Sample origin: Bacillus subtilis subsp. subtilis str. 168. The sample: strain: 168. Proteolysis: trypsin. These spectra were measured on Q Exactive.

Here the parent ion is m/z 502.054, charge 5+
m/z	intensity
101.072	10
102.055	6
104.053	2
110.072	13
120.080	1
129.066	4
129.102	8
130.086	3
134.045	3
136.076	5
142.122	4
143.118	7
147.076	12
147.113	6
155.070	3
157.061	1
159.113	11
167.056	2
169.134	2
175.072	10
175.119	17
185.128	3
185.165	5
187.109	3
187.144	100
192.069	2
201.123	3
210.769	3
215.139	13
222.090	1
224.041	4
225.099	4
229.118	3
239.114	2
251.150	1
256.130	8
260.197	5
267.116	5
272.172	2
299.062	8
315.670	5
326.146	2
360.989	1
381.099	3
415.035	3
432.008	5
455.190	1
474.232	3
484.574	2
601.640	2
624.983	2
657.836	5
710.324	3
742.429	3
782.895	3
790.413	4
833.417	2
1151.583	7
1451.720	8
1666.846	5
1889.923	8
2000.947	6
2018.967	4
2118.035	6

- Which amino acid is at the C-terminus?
  R (arginine).

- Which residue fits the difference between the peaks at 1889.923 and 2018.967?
  Between the peaks lies a gap of 129.044, matching glutamate (E), for which the residue mass is 129.043.

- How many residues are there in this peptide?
  Residues: 22.

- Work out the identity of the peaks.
  175.12 is y1, 474.23 is y4, 315.67 is y5(2+), 1151.58 is y10, 657.84 is y11(2+), 1451.72 is y12, 484.57 is y12(3+), 782.90 is y13(2+), 833.42 is y14(2+), 601.64 is y15(3+), 1889.92 is y16, 2018.97 is y17, 2118.04 is y18, 215.14 is b2, 2000.95 is y17-18, 187.14 is a2, 147.08 is SS-28 internal, 157.06 is SS-18 internal, 159.11 is SV-28 internal, 175.07 is SS internal, 187.11 is SV internal, 201.12 is LS internal, 225.10 is SH internal, 229.12 is VE internal, 239.11 is HT internal, 251.15 is IH internal, 326.15 is SHT internal, 455.19 is ESHT internal, 102.06 is immonium E, 110.07 is immonium H, 136.08 is immonium Y

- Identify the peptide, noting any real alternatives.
  1. TLSSVESHTIHYGHIVDRPSDR (0.99)

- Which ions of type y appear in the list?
  y1, y4, y5, y10, y11, y12, y13, y14, y15, y16, y17 and y18.

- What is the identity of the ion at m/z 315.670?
  That peak, m/z 315.670, is y5(2+): the last 5 residues (RPSDR), charge 2+.